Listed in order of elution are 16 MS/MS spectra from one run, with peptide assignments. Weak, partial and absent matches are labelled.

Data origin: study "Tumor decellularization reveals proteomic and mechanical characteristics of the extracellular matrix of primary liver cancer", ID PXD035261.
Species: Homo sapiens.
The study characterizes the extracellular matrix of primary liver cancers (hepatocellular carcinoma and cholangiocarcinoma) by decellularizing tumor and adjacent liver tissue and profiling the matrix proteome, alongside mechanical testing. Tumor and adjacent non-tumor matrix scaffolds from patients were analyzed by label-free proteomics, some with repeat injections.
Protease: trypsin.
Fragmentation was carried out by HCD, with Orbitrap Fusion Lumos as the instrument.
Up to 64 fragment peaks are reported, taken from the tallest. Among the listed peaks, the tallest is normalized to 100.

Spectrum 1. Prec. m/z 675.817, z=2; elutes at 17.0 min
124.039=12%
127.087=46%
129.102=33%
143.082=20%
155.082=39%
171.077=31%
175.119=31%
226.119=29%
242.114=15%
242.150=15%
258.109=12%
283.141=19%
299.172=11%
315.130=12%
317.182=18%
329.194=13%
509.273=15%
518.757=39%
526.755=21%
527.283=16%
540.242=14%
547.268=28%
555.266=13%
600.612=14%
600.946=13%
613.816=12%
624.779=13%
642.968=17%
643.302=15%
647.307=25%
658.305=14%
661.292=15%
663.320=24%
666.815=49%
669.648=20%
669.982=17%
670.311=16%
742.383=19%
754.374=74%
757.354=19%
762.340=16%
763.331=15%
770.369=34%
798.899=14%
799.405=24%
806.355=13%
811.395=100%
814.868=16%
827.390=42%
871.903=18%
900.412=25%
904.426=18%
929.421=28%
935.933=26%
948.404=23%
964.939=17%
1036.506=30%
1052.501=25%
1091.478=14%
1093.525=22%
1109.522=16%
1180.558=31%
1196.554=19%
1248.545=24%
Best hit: not identified

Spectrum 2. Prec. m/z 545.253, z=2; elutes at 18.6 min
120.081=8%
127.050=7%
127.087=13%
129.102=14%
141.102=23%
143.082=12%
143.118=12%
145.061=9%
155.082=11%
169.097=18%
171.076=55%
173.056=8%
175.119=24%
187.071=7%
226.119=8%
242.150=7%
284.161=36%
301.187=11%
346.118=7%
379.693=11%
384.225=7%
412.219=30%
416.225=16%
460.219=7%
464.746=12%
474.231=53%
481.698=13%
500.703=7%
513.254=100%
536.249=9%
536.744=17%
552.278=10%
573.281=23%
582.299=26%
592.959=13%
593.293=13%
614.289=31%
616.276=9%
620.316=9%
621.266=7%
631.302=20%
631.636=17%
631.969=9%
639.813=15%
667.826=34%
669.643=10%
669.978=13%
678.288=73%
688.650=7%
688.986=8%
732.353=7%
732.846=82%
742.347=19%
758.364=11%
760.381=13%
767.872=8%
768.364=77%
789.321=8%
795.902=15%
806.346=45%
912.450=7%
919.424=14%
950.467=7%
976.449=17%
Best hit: unidentified

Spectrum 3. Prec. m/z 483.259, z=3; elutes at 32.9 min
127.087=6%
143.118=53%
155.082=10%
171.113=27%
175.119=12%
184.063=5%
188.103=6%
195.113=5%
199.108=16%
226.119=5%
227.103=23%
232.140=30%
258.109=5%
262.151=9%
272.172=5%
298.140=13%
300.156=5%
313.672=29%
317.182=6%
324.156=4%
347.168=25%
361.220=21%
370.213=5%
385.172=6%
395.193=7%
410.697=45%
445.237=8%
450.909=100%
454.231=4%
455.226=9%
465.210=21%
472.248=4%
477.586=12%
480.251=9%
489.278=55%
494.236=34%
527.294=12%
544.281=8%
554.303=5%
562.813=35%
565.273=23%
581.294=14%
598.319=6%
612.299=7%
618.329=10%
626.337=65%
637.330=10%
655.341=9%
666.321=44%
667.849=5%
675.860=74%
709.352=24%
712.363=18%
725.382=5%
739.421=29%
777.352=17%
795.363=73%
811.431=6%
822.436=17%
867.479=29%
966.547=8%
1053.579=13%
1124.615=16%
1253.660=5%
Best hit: PPEASVQIHQVSR 0.99
Peak annotations:
450.909 → y12(3+)
675.860 → y12(2+)
626.337 → y5
489.278 → y4
562.813 → y10(2+)
313.672 → y5(2+)
867.479 → y7
739.421 → y6
709.352 → b7
227.103 → internal-PE
361.220 → y3
822.436 → b8
1124.615 → y10
199.108 → internal-PE-28
581.294 → b6
1053.579 → y9
298.140 → internal-PEA
527.294 → y9(2+)
477.586 → p-17(3+)
175.119 → y1
618.329 → y11-18(2+)
637.330 → b12(2+)
262.151 → y2
480.251 → b9(2+)
966.547 → y8
544.281 → b10(2+)
612.299 → internal-PEASVQ
395.193 → b4
385.172 → internal-PEAS
370.213 → y6(2+)
1253.660 → y11
195.113 → b2
554.303 → y10-17(2+)
472.248 → y4-17
324.156 → b3

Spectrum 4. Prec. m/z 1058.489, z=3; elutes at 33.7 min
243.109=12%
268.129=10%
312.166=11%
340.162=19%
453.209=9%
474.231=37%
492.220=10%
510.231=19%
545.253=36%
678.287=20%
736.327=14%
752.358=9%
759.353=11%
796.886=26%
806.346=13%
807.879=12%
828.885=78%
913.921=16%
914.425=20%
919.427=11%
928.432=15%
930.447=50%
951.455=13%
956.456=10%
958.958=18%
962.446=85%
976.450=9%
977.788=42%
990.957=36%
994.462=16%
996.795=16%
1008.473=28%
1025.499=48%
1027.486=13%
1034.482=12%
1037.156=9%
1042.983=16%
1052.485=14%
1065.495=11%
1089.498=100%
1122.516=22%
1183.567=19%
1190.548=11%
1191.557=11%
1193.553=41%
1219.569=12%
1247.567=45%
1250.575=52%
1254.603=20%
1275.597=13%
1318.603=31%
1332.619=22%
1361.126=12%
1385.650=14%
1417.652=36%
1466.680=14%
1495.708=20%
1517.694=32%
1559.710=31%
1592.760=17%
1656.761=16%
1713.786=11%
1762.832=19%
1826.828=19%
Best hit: GGAGPP(ox)GP(ox)EGGKGAAGPP(ox)GPP(ox)GAAGTP(ox)GLQGM(ox)P(ox)GER 0.75; or anything else 0.25
Peak annotations:
1089.498 → y10
962.446 → y20(2+)
828.885 → y17(2+)
1250.575 → b16
930.447 → y20-64(2+)
1025.499 → y10-64
1247.567 → y12
1193.553 → b15
474.231 → y4
990.957 → y21(2+)
1417.652 → y31(2+)
545.253 → y10(2+)
1517.694 → b19
1559.710 → y16
1318.603 → y13
796.886 → y17-64(2+)
1332.619 → y29(2+)
1122.516 → b14
678.287 → y6
1254.603 → y13-64
914.425 → y19(2+) M+1
1495.708 → y16-64
340.162 → b5
1762.832 → y19-64
510.231 → b7
1826.828 → y19
1183.567 → y12-64
958.958 → y21-64(2+)
1592.760 → y17-64
913.921 → y19(2+)
994.462 → b12
996.795 → y33(3+)
1656.761 → y17
1042.983 → b26(2+)
928.432 → b23(2+)
1052.485 → p-18(3+)
1385.650 → y31-64(2+)
806.346 → y7
807.879 → b20(2+)
1361.126 → y30(2+)
243.109 → b4
1713.786 → y18
919.427 → y8
1191.557 → y11 M+1
1190.548 → y11
312.166 → a5
759.353 → b19(2+)
492.220 → b7-18
268.129 → internal-GPP(ox)
1037.156 → p-64(3+)
976.450 → y9
453.209 → b6

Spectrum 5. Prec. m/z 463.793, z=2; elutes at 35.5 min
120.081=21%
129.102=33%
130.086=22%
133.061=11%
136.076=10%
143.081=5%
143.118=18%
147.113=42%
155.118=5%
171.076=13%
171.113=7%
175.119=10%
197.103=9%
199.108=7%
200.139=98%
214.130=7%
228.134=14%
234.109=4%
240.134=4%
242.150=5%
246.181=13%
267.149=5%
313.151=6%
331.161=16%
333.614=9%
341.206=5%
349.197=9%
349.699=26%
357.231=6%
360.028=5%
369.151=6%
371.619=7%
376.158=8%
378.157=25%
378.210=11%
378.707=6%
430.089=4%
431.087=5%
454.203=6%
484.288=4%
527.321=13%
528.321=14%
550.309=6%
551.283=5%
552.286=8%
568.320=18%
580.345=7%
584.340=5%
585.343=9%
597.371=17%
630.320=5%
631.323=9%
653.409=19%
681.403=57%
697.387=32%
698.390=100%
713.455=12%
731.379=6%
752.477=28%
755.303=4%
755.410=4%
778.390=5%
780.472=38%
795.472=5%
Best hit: GRPGLSLVK 0.95
Peak annotations:
681.403 → b7
147.113 → y1
780.472 → b8
129.102 → y1-18
752.477 → a8
130.086 → y1-17
653.409 → a7
568.320 → b6
246.181 → y2
713.455 → y7
197.103 → b2-17
214.130 → b2
550.309 → b6-18
357.231 → y7(2+)
341.206 → b7(2+)

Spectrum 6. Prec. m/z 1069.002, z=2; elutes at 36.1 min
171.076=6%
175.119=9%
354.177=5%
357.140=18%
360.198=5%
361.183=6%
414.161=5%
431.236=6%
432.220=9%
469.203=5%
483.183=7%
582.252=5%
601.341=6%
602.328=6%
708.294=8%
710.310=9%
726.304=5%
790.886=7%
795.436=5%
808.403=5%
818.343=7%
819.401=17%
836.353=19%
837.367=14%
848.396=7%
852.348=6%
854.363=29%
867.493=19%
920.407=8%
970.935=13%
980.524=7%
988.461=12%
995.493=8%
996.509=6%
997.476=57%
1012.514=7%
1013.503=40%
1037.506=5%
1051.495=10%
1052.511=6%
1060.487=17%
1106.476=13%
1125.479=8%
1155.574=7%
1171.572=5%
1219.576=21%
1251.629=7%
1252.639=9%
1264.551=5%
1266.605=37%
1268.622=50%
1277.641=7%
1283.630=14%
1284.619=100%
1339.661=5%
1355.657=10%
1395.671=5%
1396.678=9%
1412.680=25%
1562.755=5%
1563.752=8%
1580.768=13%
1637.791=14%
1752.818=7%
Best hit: GSP(ox)GADGPAGAP(ox)GTP(ox)GP(ox)QGIAGQR 0.35; or anything else 0.65
Peak annotations:
1266.605 → y13-17
854.363 → b11
836.353 → b11-18
357.140 → internal-P(ox)GAD
1060.487 → p-17(2+)
1283.630 → y13
988.461 → y22-17(2+)
175.119 → y1
1125.479 → b14
708.294 → b9-18
995.493 → y10-17
1563.752 → y17-17 M+1
1012.514 → y10
483.183 → b6-18
601.341 → y6
431.236 → y4
469.203 → internal-P(ox)GP(ox)QG
726.304 → b9
1562.755 → y17-17
360.198 → y3
414.161 → internal-P(ox)GADG

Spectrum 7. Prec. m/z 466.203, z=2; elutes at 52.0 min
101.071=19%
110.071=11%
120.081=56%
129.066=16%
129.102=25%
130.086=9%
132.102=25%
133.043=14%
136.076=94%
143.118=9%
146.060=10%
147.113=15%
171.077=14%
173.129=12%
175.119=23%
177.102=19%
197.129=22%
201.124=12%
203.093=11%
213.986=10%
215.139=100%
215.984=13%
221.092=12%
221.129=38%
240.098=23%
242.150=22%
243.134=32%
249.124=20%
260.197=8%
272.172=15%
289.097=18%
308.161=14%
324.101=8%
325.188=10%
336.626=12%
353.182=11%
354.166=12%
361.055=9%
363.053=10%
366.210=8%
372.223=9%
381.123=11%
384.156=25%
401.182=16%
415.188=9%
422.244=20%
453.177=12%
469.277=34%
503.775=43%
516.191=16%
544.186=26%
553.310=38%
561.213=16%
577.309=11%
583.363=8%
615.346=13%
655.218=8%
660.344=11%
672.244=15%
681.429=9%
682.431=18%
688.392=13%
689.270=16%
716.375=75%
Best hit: YGYC(cam)QQL 0.65; or anything else 0.35
Peak annotations:
136.076 → imm(Y)
243.134 → y2-17
544.186 → b4
384.156 → b3
132.102 → y1
242.150 → y2-18
101.071 → imm(Q)
516.191 → a4
672.244 → b5
133.043 → imm(C(cam))
221.092 → b2
655.218 → b5-17

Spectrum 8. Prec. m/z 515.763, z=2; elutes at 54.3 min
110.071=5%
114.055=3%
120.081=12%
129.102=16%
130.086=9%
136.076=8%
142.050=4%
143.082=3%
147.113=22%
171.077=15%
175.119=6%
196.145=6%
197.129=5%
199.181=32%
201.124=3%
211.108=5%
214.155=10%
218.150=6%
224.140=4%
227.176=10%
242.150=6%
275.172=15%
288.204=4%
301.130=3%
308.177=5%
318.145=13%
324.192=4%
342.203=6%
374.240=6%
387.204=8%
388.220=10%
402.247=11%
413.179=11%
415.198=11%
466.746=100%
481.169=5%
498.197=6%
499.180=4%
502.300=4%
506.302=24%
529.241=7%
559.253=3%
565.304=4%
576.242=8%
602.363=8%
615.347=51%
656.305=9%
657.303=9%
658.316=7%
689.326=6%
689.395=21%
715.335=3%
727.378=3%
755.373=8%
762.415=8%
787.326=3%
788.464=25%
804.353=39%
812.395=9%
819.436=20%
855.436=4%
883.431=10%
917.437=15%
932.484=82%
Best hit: ILDIYHQE 0.99
Peak annotations:
804.353 → y6
199.181 → a2
917.437 → y7
413.179 → y3
227.176 → b2
136.076 → imm(Y)
576.242 → y4
689.326 → y5
342.203 → b3
110.071 → imm(H)
324.192 → b3-18
787.326 → y6-17

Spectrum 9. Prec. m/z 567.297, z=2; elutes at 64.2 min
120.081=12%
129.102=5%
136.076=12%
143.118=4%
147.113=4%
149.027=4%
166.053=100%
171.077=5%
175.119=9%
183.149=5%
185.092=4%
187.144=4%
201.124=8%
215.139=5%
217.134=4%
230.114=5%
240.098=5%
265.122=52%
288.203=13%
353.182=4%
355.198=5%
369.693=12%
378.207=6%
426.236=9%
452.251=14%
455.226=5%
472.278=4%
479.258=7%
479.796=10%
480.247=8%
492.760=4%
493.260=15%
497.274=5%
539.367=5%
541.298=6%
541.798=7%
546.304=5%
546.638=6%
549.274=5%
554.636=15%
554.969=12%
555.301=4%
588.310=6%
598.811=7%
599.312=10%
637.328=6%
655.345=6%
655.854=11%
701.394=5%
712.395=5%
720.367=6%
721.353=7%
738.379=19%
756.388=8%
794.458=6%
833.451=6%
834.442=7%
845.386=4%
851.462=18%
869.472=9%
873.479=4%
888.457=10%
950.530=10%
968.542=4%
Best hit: QTGPISATLVM(ox) 0.99
Peak annotations:
166.053 → y1
265.122 → y2
738.379 → b8-18
851.462 → b9-18
950.530 → b10-18
869.472 → b9
756.388 → b8
201.124 → y2-64
480.247 → b5-17
479.258 → y4
637.328 → y6
655.345 → b7
378.207 → y3
497.274 → b5
355.198 → internal-GPIS
230.114 → b2
215.139 → internal-TL
187.144 → internal-TL-28
968.542 → b10

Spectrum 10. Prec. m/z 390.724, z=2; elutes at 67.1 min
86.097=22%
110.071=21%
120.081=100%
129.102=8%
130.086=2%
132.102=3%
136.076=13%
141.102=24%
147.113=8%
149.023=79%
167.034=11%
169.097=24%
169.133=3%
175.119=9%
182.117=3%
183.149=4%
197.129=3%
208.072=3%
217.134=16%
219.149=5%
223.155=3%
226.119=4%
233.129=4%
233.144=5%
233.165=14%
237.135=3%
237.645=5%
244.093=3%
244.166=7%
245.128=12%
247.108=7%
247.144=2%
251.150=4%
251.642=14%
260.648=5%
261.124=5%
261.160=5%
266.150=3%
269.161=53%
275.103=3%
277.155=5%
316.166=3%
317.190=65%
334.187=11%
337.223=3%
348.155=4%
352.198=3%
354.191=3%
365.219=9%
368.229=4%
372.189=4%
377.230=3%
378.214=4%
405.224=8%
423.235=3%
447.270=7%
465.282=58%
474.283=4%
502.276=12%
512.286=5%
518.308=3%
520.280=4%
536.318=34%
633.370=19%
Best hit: FPAPVHI 0.99
Peak annotations:
120.081 → imm(F)
317.190 → y6(2+)
465.282 → y4
269.161 → y2
536.318 → y5
169.097 → internal-PA
141.102 → internal-PA-28
86.097 → imm(L/I)
110.071 → imm(H)
633.370 → y6
217.134 → a2
245.128 → b2
502.276 → internal-PAPVH
334.187 → internal-PVH
365.219 → internal-PAPV
405.224 → internal-APVH
447.270 → y4-18
233.144 → y4(2+)
512.286 → b5
368.229 → y3
251.150 → y2-18
266.150 → internal-PAP
316.166 → b3
132.102 → y1
197.129 → internal-PV
169.133 → internal-PV-28
237.135 → internal-VH

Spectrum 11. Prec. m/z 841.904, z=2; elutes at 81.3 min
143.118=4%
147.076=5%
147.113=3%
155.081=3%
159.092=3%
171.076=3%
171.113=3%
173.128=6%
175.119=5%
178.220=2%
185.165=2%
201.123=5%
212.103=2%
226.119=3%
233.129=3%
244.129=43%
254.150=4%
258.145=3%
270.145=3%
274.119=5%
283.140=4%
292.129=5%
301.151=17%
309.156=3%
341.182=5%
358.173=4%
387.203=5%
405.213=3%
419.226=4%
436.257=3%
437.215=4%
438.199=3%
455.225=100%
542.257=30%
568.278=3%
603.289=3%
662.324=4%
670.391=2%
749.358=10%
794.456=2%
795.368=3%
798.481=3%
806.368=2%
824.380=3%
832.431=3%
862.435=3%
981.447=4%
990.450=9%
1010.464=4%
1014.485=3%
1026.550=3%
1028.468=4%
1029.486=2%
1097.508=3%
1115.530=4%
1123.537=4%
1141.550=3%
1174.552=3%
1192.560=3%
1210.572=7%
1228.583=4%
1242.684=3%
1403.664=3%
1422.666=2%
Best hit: GFSLYTGSSGALSPGGPQ 0.99
Peak annotations:
455.225 → y5
244.129 → y2
542.257 → y6
301.151 → y3
1210.572 → b13-18
173.128 → internal-SL-28
274.119 → b3-18
292.129 → b3
387.203 → b4-18
201.123 → internal-SL
147.076 → y1
1123.537 → b12-18
1010.464 → b11-18
1028.468 → b11
358.173 → y4
1228.583 → b13
1115.530 → y13
283.140 → y3-18
155.081 → internal-PG
309.156 → internal-PGGP
1014.485 → y12
1141.550 → b12
438.199 → y5-17
568.278 → b5
795.368 → b8-18
405.213 → b4
226.119 → y2-18
212.103 → internal-PGG

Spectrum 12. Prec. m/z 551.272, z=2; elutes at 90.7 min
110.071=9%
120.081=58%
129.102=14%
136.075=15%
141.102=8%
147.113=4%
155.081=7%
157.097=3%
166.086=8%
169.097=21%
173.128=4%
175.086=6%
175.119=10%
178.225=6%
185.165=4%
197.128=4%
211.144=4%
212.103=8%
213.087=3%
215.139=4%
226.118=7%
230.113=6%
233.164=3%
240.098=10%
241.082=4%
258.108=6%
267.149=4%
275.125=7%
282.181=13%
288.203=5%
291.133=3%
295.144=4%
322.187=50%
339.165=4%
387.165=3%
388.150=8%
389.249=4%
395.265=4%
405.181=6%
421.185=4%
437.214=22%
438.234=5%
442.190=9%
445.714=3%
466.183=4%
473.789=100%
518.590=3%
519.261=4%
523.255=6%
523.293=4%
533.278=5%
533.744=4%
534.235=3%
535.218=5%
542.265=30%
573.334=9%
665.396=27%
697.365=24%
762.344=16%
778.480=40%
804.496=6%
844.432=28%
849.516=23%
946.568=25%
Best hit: QQ(deam)FFIDFR 0.95
Peak annotations:
120.081 → imm(F)
322.187 → y2
542.265 → p-18(2+)
844.432 → y6
697.365 → y5
437.214 → y3
762.344 → b6-18
175.119 → y1
240.098 → b2-18
388.150 → b3-17
523.255 → internal-FFID
258.108 → b2
230.113 → a2
405.181 → b3
535.218 → b4-17
241.082 → b2-17
387.165 → b3-18
534.235 → b4-18

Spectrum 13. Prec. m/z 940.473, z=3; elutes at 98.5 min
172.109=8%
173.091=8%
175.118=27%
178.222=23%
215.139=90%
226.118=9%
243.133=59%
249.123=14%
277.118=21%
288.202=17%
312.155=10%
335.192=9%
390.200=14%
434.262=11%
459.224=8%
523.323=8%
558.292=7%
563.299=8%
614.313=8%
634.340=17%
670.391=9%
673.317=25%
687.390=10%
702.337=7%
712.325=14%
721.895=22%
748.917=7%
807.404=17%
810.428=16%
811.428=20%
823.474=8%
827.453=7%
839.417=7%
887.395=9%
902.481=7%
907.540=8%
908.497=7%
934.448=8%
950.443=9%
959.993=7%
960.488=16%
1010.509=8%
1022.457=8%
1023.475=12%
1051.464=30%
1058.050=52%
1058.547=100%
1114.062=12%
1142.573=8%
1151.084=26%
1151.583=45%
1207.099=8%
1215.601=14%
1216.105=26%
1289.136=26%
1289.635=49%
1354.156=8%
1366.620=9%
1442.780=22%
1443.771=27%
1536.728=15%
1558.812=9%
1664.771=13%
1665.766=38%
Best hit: IEFEGQ(deam)PVDFVDPNKQN(deam)LIAEVSTK 0.30; or IEFEGQ(deam)PVDFVDPNKQ(deam)NLIAEVSTK 0.30; or IEFEGQ(deam)PVDFVDPN(deam)KQNLIAEVSTK 0.25; or anything else 0.15
Peak annotations for the leading candidate:
1058.547 → y19(2+) M+1
215.139 → a2
243.133 → b2
1058.050 → y19(2+)
1289.635 → y23(2+) M+1
1151.583 → y21(2+) M+1
1443.771 → y13 M+1
1216.105 → y22(2+) M+1
1151.084 → y21(2+)
1289.136 → y23(2+)
673.317 → internal-PVDFVD
721.895 → y13(2+)
1442.780 → y13
634.340 → y6
960.488 → y17(2+) M+1
1215.601 → y22(2+)
390.200 → b3
1114.062 → y20-17(2+)
434.262 → y4
312.155 → internal-PVD
335.192 → y3
563.299 → y5
1142.573 → y21-17(2+)
1207.099 → y22-17(2+)
459.224 → internal-PVDF
959.993 → y17(2+)
558.292 → internal-PVDFV
902.481 → y16(2+)

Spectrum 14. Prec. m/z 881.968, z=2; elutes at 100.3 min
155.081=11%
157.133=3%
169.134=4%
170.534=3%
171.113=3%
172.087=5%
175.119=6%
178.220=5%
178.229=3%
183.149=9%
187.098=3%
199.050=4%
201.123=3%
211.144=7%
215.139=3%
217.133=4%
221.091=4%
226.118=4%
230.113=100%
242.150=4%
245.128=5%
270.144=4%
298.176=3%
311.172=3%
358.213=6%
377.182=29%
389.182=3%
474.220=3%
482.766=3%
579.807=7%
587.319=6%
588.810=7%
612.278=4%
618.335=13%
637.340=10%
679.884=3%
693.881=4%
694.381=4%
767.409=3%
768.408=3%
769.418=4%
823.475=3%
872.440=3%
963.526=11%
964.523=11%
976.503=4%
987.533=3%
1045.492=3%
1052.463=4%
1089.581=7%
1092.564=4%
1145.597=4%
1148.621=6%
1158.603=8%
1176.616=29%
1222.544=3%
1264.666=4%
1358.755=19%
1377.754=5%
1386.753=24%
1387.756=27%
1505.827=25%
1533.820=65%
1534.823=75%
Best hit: YGVAARPGFGLSPIFPGG 0.90
Peak annotations:
230.113 → y3
1534.823 → b15 M+1
1533.820 → b15
377.182 → y4
1176.616 → b12
1387.756 → b14 M+1
1505.827 → a15
1386.753 → b14
1358.755 → a14
618.335 → b6
155.081 → internal-PG
637.340 → b13(2+)
183.149 → internal-PI-28
1158.603 → b12-18
211.144 → internal-PI
588.810 → b12(2+)
579.807 → b12-18(2+)
1089.581 → b11
1148.621 → a12
358.213 → internal-PIF
587.319 → y6
245.128 → internal-FP
694.381 → b14(2+) M+1
693.881 → b14(2+)
217.133 → internal-FP-28
221.091 → b2
769.418 → y8-18
242.150 → internal-VAA
1145.597 → y12
976.503 → b10
767.409 → b15(2+)
201.123 → internal-LS
171.113 → internal-VA
298.176 → internal-LSP

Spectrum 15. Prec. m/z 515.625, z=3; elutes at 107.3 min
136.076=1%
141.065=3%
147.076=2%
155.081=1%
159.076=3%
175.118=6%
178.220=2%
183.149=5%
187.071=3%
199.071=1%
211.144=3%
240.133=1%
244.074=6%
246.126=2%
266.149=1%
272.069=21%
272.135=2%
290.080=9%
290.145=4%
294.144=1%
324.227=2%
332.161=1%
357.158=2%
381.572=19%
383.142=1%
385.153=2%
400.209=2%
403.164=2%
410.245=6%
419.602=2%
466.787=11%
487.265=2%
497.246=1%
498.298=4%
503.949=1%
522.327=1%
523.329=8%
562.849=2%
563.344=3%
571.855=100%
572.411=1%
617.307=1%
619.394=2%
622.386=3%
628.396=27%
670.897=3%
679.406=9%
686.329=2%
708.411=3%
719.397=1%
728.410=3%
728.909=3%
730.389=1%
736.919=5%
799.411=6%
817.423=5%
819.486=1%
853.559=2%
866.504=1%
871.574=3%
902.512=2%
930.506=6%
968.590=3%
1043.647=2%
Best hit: EC(cam)LPLIIFLRN(deam)R 0.98
Peak annotations:
571.855 → y9(2+)
628.396 → y10(2+)
272.069 → b2-18
381.572 → y9(3+)
466.787 → y7(2+)
290.080 → b2
523.329 → y8(2+)
175.118 → y1
410.245 → y6(2+)
183.149 → internal-LP-28
290.145 → y2
708.411 → y11(2+)
563.344 → y9-17(2+)
211.144 → internal-LP
272.135 → y2-18
324.227 → internal-LPL
385.153 → b3-18
403.164 → b3
819.486 → y6

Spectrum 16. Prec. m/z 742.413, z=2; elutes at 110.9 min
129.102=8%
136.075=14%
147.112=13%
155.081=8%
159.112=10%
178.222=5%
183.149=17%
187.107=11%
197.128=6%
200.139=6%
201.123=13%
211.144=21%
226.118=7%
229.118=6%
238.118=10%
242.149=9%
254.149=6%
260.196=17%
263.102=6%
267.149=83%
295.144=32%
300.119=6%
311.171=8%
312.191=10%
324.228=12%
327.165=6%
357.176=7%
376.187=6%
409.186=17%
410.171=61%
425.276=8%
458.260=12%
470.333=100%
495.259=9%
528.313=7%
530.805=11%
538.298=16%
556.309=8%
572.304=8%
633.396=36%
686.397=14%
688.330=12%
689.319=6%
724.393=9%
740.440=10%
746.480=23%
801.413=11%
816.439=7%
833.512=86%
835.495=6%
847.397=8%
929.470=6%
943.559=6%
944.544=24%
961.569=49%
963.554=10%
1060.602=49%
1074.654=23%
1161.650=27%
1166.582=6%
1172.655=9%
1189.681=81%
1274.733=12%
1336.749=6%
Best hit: FFN(deam)LQSLYPLLK 0.99
Peak annotations:
470.333 → y4
833.512 → y7
267.149 → a2
1189.681 → y10
410.171 → b3
961.569 → y8
633.396 → y5
295.144 → b2
944.544 → y8-17
1074.654 → y9
746.480 → y6
211.144 → internal-PL
183.149 → internal-PL-28
260.196 → y2
136.075 → imm(Y)
147.112 → y1
201.123 → internal-SL
324.228 → internal-PLL
242.149 → internal-LQ
1172.655 → y10-17
129.102 → y1-18
357.176 → internal-N(deam)LQ
263.102 → internal-FN(deam)
229.118 → internal-N(deam)L
1336.749 → y11
943.559 → y8-18
376.187 → internal-FN(deam)L